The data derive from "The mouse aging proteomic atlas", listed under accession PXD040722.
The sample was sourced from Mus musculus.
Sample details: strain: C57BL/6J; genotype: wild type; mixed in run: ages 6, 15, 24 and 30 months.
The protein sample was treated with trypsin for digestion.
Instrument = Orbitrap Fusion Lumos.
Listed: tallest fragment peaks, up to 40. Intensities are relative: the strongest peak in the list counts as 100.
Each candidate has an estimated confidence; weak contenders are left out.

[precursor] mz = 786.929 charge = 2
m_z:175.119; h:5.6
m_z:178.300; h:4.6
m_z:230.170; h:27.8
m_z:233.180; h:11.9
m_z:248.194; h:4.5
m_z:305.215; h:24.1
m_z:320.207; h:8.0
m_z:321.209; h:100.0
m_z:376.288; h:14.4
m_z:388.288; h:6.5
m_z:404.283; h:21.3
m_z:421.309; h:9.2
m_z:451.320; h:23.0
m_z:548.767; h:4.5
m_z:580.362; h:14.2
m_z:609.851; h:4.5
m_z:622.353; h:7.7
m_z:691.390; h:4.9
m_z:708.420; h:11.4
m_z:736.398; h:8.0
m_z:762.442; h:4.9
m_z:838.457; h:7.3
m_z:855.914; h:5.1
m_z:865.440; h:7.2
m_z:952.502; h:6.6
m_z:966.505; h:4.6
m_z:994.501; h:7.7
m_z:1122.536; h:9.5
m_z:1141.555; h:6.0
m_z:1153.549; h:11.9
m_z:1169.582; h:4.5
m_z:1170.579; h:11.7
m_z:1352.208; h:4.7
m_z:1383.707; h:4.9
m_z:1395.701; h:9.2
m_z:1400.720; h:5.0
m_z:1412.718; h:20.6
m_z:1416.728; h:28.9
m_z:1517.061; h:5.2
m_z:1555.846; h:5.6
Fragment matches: {"cleaved tag": 305.215, "a1": 376.288, "b1": 404.283, "y1": 451.320, "y2": 580.362, "b2": 622.353, "y3-NH3": 691.390, "y3": 708.420, "b3": 736.398, "b4": 865.440, "b6": 1122.536, "y6": 1169.582}
Top hit: (+304.21)-VW(+31.99)NEQEK(+304.21)
Certainty: 0.90
Calculated monoisotopic mass: 1571.8441 Da
Explained intensity: 31%
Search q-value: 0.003
Order not fixed by the main ion series: none